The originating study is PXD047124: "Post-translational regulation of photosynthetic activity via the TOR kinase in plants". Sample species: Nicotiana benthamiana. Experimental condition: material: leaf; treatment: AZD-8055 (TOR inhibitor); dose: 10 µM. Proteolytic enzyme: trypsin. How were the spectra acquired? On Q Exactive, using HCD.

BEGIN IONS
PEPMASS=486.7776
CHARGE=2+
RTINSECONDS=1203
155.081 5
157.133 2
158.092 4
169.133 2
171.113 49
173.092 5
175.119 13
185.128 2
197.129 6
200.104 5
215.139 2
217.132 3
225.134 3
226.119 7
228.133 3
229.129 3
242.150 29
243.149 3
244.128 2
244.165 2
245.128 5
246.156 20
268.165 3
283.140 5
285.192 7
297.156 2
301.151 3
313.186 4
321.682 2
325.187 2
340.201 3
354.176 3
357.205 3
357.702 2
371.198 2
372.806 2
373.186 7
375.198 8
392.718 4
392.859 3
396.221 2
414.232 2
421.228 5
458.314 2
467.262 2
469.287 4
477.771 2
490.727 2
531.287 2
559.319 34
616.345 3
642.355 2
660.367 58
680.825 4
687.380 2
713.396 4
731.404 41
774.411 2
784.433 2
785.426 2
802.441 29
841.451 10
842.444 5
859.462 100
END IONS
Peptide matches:
1. IGAATALEAR	99%
Modified residues: none
Theoretical neutral mass: 971.5400 Da
Intensity explained: 85%
Bond coverage: 8 of 9
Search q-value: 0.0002
Observed mass: 971.541 Da
Matched peaks:
| m/z | ion |
|---|---|
| 155.08 | int AT-H2O |
| 157.13 | int AL-CO |
| 158.09 | y1-NH3 |
| 171.11 | b2 |
| 173.09 | int AT |
| 175.12 | y1 |
| 185.13 | int AL |
| 200.10 | int GAA |
| 226.12 | int AAT-H2O |
| 229.13 | y2-NH3 |
| 242.15 | b3 |
| 244.13 | int AAT |
| 246.16 | y2 |
| 285.19 | a4 |
| 301.15 | int GAAT |
| 313.19 | b4 |
| 321.68 | y6-H2O++ |
| 357.21 | y7-H2O++ |
| 375.20 | y3 |
| 392.72 | y8-H2O++ |
| 396.22 | b5-H2O |
| 414.23 | b5 |
| 421.23 | y9-H2O++ |
| 467.26 | b6-H2O |
| 477.77 | precursor-H2O++ |
| 559.32 | y5 |
| 642.36 | y6-H2O |
| 660.37 | y6 |
| 713.40 | y7-H2O |
| 731.40 | y7 |
| 784.43 | y8-H2O |
| 802.44 | y8 |
| 841.45 | y9-H2O |
| 842.44 | y9-NH3 |
| 859.46 | y9 |